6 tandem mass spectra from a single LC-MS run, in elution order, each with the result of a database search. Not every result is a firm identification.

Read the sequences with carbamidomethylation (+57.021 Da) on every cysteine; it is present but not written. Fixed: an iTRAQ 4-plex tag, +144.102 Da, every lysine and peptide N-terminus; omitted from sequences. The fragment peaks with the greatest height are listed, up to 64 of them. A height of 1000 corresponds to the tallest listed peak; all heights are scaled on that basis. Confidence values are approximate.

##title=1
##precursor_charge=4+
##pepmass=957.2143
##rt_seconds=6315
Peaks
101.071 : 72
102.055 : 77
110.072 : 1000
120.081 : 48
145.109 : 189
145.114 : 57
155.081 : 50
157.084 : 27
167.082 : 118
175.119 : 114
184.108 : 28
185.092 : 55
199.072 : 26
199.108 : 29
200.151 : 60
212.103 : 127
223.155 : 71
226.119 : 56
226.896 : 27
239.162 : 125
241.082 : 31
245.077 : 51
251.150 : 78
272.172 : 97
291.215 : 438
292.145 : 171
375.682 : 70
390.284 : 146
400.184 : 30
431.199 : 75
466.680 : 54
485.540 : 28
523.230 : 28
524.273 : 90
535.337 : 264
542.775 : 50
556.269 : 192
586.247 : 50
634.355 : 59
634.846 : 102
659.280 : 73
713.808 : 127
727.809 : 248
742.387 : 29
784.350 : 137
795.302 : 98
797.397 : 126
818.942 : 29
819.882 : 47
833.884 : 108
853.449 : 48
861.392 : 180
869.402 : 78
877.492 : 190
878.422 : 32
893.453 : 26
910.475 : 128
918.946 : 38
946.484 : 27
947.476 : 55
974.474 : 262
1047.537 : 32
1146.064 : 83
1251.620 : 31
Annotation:
| m/z | ion |
|---|---|
| 291.215 | y1 +K |
| 535.337 | y3 +PF |
| 877.492 | y7 |
| 818.942 | y13^2 |
| 292.145 | b1 +M[Oxidation] |
| 861.392 | b6 |
| 974.474 | b7 +L |
| 556.269 | b8^2 +H |
| 853.449 | y14-H3PO4^2 |
| 946.484 | y16-H3PO4^2 |
| 1251.620 | y22-H3PO4^2 |
| 797.397 | b6-CH4SO |
| 910.475 | b7-CH4SO |
| 1047.537 | b8-CH4SO |
| 155.081 | internal PG |
| 167.082 | internal PS-H2O |
| 184.108 | internal PN-CO |
| 185.092 | internal PS |
| 199.108 | internal TP |
| 212.103 | internal PN |
| 223.155 | internal LH-CO |
| 251.150 | internal LH |
| 400.184 | internal PSSQ |
| 586.247 | internal PSSQAD |
| 101.071 | imm Q |
| 102.055 | imm E |
| 110.072 | imm H |
| 120.081 | imm F |
| 145.109 | cleaved tag |
Leading candidate: M[Oxidation]PETNQLHLPNPSSQADS[Phospho]PSSEKSPGSTPFK selected as M+2
Assignment confidence: likely
Other possibilities: M[Oxidation]PETNQLHLPNPSSQADSPSSEKS[Phospho]PGSTPFK selected as M+2 - long shot

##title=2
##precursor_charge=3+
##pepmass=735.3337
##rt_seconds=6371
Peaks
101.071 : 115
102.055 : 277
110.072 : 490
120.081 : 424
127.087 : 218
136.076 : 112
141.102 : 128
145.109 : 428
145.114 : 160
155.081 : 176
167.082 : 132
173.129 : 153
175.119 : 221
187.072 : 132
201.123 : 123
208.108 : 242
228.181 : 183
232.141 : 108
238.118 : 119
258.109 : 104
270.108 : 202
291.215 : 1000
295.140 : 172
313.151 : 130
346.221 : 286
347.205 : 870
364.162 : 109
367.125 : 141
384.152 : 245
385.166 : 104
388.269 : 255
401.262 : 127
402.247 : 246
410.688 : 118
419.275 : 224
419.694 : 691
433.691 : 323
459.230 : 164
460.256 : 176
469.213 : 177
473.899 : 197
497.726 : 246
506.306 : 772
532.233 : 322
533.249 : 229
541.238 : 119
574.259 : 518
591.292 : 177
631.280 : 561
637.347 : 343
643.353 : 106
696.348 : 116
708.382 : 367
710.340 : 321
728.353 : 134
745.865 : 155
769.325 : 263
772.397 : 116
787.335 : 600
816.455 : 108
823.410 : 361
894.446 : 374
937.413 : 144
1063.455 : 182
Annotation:
| m/z | ion |
|---|---|
| 291.215 | y1 +K |
| 419.275 | y2 +Q |
| 506.306 | y3 +S |
| 637.347 | y4 +M |
| 708.382 | y5 +A |
| 823.410 | y6 +D |
| 894.446 | y7 +A |
| 459.230 | b3 +EAN |
| 574.259 | b4 +N[Deamidated] |
| 631.280 | b5 +G |
| 401.262 | y2-H2O |
| 402.247 | y2-NH3 |
| 787.335 | b7-H3PO4 |
| 258.109 | internal ADA |
| 313.151 | internal SPAG |
| 101.071 | imm Q |
| 102.055 | imm E |
| 145.109 | cleaved tag |
Leading candidate: EANN[Deamidated]GS[Phospho]SPAGSLADAMSQK
Assignment confidence: very likely

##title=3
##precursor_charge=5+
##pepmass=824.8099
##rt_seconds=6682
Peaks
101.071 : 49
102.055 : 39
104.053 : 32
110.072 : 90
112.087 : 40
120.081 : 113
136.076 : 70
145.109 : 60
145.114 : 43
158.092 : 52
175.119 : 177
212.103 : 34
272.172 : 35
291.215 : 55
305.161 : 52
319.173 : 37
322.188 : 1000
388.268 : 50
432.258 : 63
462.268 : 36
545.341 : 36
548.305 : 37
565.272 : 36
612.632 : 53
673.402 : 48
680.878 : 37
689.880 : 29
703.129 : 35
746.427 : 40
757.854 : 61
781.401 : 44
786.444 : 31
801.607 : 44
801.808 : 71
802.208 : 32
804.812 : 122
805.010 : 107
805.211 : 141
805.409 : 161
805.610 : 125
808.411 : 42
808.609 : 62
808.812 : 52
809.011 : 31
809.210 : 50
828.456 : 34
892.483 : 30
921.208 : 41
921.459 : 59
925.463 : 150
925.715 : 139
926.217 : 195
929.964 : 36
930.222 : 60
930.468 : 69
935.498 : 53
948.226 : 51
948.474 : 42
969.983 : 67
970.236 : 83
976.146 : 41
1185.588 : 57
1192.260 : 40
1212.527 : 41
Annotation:
| m/z | ion |
|---|---|
| 175.119 | y1 +R |
| 322.188 | y2 +F |
| 565.272 | y5 +AGD |
| 1212.527 | y12 |
| 319.173 | b2 +SS |
| 432.258 | b3 +I |
| 545.341 | b4 +L |
| 673.402 | b5 +Q |
| 548.305 | b8^2 +HER |
| 689.880 | b11^2 +PVS |
| 746.427 | b12^2 +I |
| 935.498 | b15^2 +YQS |
| 158.092 | y1-NH3 |
| 305.161 | y2-NH3 |
| 680.878 | b11-H2O^2 |
| 804.812 | prec-H3PO4^5 |
| 101.071 | imm Q |
| 102.055 | imm E |
| 104.053 | imm M |
| 110.072 | imm H |
| 112.087 | imm R-NH3 |
| 120.081 | imm F |
| 136.076 | imm Y |
| 145.109 | cleaved tag |
| 805.010 | prec-H3PO4^5 M+1 |
| 805.211 | prec-H3PO4^5 M+2 |
| 805.409 | prec-H3PO4^5 M+3 |
Leading candidate: SSILQHERPVSIYQSS[Phospho]IDRSLERPSSSASMAGDFR selected as M+2
Assignment confidence: long shot
Other possibilities: SSILQHERPVSIYQSSIDRS[Phospho]LERPSSSASMAGDFR selected as M+2 - long shot; SSILQHERPVSIY[Phospho]QSSIDRSLERPSSSASMAGDFR selected as M+2 - long shot; SSILQHERPVSIYQS[Phospho]SIDRSLERPSSSASMAGDFR selected as M+2 - long shot

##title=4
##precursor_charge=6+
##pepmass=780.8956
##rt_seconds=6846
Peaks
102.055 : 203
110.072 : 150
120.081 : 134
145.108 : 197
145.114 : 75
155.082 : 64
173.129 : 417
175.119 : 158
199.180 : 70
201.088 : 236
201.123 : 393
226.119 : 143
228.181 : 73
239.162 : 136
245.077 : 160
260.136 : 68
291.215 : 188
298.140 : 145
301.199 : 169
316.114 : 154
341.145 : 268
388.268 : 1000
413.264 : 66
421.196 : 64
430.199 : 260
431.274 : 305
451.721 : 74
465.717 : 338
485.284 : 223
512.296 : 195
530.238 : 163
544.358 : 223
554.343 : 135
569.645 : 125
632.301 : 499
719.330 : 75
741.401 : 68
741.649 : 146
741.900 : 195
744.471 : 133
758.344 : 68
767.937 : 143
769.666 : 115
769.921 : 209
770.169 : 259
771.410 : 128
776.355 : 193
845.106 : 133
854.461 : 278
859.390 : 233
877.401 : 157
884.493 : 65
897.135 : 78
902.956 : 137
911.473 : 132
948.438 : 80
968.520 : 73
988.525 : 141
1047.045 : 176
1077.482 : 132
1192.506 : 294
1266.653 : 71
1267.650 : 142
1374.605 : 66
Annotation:
| m/z | ion |
|---|---|
| 291.215 | y1 +K |
| 388.268 | y2 +P |
| 902.956 | y13^2 |
| 260.136 | b1 +D |
| 632.301 | b5 |
| 719.330 | b6 +S |
| 776.355 | b7 +G |
| 877.401 | b8 +T |
| 948.438 | b9 +A |
| 1077.482 | b10 +E |
| 1192.506 | b11 +D |
| 554.343 | y4-H3PO4 |
| 767.937 | y11-H3PO4^2 |
| 911.473 | y14-H3PO4^2 |
| 1047.045 | y17-H3PO4^2 |
| 1266.653 | y21-H3PO4^2 |
| 758.344 | b7-H2O |
| 859.390 | b8-H2O |
| 1374.605 | b13-H2O |
| 316.114 | internal AED |
| 341.145 | internal PQD |
| 413.264 | internal SAK-H2O |
| 431.274 | internal SAK |
| 544.358 | internal LSAK |
| 102.055 | imm E |
| 110.072 | imm H |
| 145.108 | cleaved tag |
Leading candidate: DLSGDSGTAEDLSLLSAKPQDVGTLDGDQRHEAKSPS[Phospho]PK selected as M+2
Assignment confidence: likely
Other possibilities: DLSGDSGTAEDLSLLSAKPQDVGTLDGDQRHEAKS[Phospho]PSPK selected as M+2 - long shot

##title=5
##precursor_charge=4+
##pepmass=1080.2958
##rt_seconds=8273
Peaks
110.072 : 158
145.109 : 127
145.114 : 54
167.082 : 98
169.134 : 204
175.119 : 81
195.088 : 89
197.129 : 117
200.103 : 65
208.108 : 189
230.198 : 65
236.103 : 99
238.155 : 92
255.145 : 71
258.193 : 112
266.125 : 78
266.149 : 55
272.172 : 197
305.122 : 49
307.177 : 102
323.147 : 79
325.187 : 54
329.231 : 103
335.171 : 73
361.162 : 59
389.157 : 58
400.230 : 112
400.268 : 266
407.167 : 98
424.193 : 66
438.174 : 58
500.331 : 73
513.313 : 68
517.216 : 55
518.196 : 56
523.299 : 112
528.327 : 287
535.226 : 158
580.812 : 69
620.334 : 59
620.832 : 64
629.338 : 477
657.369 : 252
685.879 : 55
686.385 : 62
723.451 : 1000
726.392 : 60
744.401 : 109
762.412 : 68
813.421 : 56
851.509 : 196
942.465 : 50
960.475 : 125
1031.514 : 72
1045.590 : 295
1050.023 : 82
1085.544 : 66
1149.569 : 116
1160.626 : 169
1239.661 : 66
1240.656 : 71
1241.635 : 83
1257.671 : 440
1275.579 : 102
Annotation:
| m/z | ion |
|---|---|
| 175.119 | y1 +R |
| 272.172 | y2 +P |
| 400.230 | y3 +Q |
| 513.313 | y4 +L |
| 723.451 | y6 +PL |
| 851.509 | y7 +Q |
| 1045.590 | y9 +GH |
| 523.299 | y9^2 |
| 1160.626 | y10 +N[Deamidated] |
| 580.812 | y10^2 |
| 1257.671 | y11 +P |
| 629.338 | y11^2 |
| 685.879 | y12^2 +L |
| 258.193 | b1 +L |
| 329.231 | b2 +A |
| 400.268 | b3 +A |
| 528.327 | b4 +Q |
| 657.369 | b5 +E |
| 744.401 | b6 +S |
| 960.475 | b8 +SE |
| 1031.514 | b9 +A |
| 1275.579 | b11 +ED |
| 1050.023 | b19^2 |
| 1085.544 | b20^2 +A |
| 1149.569 | b21^2 +Q |
| 255.145 | y2-NH3 |
| 726.392 | b6-H2O |
| 813.421 | b7-H2O |
| 942.465 | b8-H2O |
| 230.198 | a1 |
| 500.331 | a4 |
| 169.134 | internal PV-CO |
| 195.088 | internal GH |
| 197.129 | internal PV |
| 200.103 | internal AQ |
| 266.125 | internal HQ |
| 323.147 | internal GHQ |
| 325.187 | internal GPVA |
| 407.167 | internal PN[Deamidated]GH |
| 438.174 | internal N[Deamidated]GHQ |
| 535.226 | internal PN[Deamidated]GHQ |
| 110.072 | imm H |
| 145.109 | cleaved tag |
| 686.385 | y12^2 M+1 |
Leading candidate: LAAQESSEAEDVTVDRGPVAQLSS[Phospho]SPVLPN[Deamidated]GHQPLLQPR
Assignment confidence: very likely

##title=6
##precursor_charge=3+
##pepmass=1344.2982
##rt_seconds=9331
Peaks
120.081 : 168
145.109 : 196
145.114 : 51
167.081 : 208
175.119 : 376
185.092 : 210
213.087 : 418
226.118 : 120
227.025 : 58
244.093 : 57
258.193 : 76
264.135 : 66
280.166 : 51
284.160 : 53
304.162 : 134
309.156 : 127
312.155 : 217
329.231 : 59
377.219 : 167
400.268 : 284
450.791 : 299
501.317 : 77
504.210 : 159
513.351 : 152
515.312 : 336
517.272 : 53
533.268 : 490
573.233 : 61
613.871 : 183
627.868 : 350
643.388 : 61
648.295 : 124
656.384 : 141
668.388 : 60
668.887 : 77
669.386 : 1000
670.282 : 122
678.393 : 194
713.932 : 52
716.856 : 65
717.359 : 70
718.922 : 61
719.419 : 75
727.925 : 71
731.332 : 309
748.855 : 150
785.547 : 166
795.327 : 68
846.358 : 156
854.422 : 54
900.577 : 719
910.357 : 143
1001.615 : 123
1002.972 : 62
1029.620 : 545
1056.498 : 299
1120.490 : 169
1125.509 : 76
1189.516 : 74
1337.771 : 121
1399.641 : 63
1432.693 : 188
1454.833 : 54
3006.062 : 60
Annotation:
| m/z | ion |
|---|---|
| 175.119 | y1 +R |
| 304.162 | y2 +E |
| 533.268 | y4 +TQ |
| 648.295 | y5 +D |
| 795.327 | y6 +M[Oxidation] |
| 910.357 | y7 +D |
| 1120.490 | y9 +PI |
| 258.193 | b1 +L |
| 329.231 | b2 +A |
| 400.268 | b3 +A |
| 513.351 | b4 +L |
| 785.547 | b5 +K |
| 900.577 | b6 +D |
| 450.791 | b6^2 |
| 1029.620 | b7 +E |
| 515.312 | b7^2 |
| 627.868 | b9^2 +PQ |
| 678.393 | b10^2 +T |
| 1454.833 | b11 +V |
| 727.925 | b11^2 |
| 731.332 | y6-CH4SO |
| 846.358 | y7-CH4SO |
| 1056.498 | y9-CH4SO |
| 1189.516 | y10-H3PO4 |
| 1399.641 | y12-H3PO4 |
| 748.855 | y13-H3PO4^2 |
| 1337.771 | b10-H2O |
| 669.386 | b10-H2O^2 |
| 718.922 | b11-H2O^2 |
| 719.419 | b11-NH3^2 |
| 167.081 | internal PS-H2O |
| 185.092 | internal PS |
| 213.087 | internal PD |
| 226.118 | internal PQ |
| 284.160 | internal VPS |
| 312.155 | internal VPD |
| 501.317 | internal LKD |
| 504.210 | internal PSFGD |
| 517.272 | internal KDE |
| 120.081 | imm F |
| 145.109 | cleaved tag |
Leading candidate: LAALKDEPQTVPDVPSFGDS[Phospho]PPLS[Phospho]PIDM[Oxidation]DTQER selected as M+1
Assignment confidence: likely
Other possibilities: LAALKDEPQTVPDVPS[Phospho]FGDSPPLS[Phospho]PIDM[Oxidation]DTQER selected as M+1 - long shot

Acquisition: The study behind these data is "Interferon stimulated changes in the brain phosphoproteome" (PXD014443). The sample analysed here came from Mus musculus. The study asks how type I interferon (IFN-α) changes protein phosphorylation in the brain. Primary mouse microglia and astrocytes were treated with IFN-α for 0, 5, 15 and 30 min, and cerebella of transgenic GIFN39 mice with brain-targeted IFN-α production were compared with wild-type mice. Conditions were multiplexed with isobaric labels, and peptides were split into phospho-enriched and non-phosphorylated populations with HILIC fractionation. The sample: material: primary astrocytes; extract: singly phosphorylated peptides; fraction: 2. The peptides come from proteins digested with trypsin. Data were collected on Q Exactive.